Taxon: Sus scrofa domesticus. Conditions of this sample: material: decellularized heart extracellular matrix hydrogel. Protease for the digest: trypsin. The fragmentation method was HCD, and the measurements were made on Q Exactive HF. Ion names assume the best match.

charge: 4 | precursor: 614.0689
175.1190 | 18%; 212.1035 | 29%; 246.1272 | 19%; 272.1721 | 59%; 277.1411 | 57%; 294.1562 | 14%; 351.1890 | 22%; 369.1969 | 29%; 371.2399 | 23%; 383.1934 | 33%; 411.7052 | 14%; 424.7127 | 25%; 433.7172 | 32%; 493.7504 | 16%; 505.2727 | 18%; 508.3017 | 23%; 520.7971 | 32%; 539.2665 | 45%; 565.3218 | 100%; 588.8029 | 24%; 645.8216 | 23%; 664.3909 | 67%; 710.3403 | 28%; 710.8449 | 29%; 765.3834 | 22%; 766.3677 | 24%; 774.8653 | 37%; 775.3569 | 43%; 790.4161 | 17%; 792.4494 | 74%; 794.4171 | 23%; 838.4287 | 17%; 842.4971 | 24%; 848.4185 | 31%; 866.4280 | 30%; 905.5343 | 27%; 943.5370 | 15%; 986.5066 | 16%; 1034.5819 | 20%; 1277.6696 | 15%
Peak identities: y1 175.1190, y2 272.1721, y3 371.2399, y4 508.3017, y5 565.3218, y6 664.3909, y7 792.4494, y8 905.5343, y9 1034.5819, y11 1277.6696, y14^2 794.4171, b2 351.1890, b6 765.3834, b6^2 383.1934, b7 866.4280, b7^2 433.7172, b9^2 539.2665, b10^2 588.8029, b11^2 645.8216, b12^2 710.3403, b13^2 774.8653, b7-18 848.4185, b7-18^2 424.7127, a7 838.4287, internal PN 212.1035, internal VGH 294.1562, b12^2 M+1 710.8449
Candidates:
* H(cam)RPGPYTPNVNEEIQVGHVPR 0.45
* (cam)-HRPGPYTPNVNEEIQVGHVPR 0.20
* another sequence or form 0.35
The doubt is over which residue is modified.
Observed mass: 2452.246 Da